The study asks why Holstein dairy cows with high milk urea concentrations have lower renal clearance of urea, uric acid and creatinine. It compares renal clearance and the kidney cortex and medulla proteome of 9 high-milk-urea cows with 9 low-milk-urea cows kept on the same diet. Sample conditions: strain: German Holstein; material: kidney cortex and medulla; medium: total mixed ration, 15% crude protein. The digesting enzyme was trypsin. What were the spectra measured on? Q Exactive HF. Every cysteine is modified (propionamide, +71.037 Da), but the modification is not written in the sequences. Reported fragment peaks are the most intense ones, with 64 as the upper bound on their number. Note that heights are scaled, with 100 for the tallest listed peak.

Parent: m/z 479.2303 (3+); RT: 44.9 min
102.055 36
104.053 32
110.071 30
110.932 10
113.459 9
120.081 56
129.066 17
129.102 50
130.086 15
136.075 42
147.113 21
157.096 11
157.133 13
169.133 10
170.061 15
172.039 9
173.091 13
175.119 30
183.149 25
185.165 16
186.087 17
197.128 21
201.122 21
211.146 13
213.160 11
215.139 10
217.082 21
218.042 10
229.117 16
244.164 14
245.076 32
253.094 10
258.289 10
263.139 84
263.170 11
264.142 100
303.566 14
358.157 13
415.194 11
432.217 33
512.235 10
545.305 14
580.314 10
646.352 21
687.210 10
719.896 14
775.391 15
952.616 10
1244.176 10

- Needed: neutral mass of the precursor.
  The m/z less the proton mass (1.00728), all multiplied by 3, is 1434.669 Da.

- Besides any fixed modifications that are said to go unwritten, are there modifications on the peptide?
  No reportable modification.

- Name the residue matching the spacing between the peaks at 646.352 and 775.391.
  The peaks are 129.039 apart, matching glutamate (E) with residue mass 129.043.

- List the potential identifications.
  DEIATMETINNGK
P(correct): 0.99
Other candidates: none

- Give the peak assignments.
  102.055 = immonium E; 104.053 = immonium M; 129.102 = y(1)-H2O; 130.086 = y(1)-NH3; 147.113 = y(1); 217.082 = a(2); 245.076 = b(2); 358.157 = b(3); 415.194 = y(4)-NH3; 432.217 = y(4); 512.235 = b(5)-H2O; 545.305 = y(5); 646.352 = y(6); 775.391 = y(7)

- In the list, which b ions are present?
  b2 and b3.

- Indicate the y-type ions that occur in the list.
  y1, y4, y5, y6 and y7.

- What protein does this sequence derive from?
  4-trimethylaminobutyraldehyde dehydrogenase (ALDH9A1, Q2KJH9), residues 89 to 101.